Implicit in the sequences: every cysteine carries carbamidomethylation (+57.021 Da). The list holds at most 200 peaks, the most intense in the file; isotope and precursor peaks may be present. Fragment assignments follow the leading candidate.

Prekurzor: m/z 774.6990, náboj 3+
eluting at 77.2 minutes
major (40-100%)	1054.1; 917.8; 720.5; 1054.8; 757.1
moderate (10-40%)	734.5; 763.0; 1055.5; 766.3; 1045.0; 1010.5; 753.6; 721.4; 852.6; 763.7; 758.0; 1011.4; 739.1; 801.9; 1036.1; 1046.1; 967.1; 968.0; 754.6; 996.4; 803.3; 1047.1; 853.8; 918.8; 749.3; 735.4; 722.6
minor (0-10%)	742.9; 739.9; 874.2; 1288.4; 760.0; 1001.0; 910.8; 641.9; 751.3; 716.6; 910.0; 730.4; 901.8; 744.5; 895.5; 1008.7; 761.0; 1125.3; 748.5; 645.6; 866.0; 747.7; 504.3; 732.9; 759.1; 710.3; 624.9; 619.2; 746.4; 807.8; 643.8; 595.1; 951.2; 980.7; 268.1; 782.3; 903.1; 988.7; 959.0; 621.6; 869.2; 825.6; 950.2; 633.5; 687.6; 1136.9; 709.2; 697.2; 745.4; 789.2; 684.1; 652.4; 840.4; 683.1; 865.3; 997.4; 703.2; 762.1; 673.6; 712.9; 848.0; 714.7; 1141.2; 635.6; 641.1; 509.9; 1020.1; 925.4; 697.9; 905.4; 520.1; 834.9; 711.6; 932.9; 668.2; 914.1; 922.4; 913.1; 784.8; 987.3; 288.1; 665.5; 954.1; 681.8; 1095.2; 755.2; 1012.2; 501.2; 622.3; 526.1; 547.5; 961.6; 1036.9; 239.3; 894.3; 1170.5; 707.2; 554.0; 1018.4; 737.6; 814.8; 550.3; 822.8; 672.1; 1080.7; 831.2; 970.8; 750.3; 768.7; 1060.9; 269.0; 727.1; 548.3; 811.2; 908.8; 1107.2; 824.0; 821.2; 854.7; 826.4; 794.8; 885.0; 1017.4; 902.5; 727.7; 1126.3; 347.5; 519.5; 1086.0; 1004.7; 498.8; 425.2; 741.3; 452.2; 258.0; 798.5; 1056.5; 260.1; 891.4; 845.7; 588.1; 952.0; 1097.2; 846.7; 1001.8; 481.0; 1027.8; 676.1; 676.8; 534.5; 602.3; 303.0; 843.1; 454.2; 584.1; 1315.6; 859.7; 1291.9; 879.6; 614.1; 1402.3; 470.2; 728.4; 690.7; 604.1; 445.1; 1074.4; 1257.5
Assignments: 902.5 = y8+ | 1170.5 = y10+ | 720.5 = y13++ | 801.9 = y14++ | 910.0 = y16++ | 967.1 = y17++ | 1010.5 = y18++ | 1054.1 = y19++ | 803.3 = b15++ | 1045.0 = y19-H2O++ | 852.6 = b16++ or y15++
First choice: SQSSNDTYPTAMHIAVAMELR
Confidence: 99%
Precursor error: -1.2 ppm
Intensity explained: 19%
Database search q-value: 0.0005
Observed mass: 2321.075 Da

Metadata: organism=Pieris rapae rapae. The study characterizes the sperm proteome of the Cabbage White butterfly, comparing fertilizing eupyrene sperm with anucleate apyrene sperm. Sperm morphs were separated by panning from wild-caught adult males, pooled three males per biological replicate (six per morph), and analyzed label-free with technical replicates. Sperm from ejaculatory duct separated by panning in PBS with protease inhibitor, pelleted; tryptic peptides on 50 cm PepMap C18, 240 min gradient, Orbitrap Fusion Lumos DDA positive mode, CID MS2; label-free quantification in Proteome Discoverer 2.4. Conditions of this sample: health: wild-caught adult male. The protease used was trypsin. Measured on Orbitrap Fusion Lumos (CID). Low-resolution MS/MS; allow 0.5 m/z on fragment masses.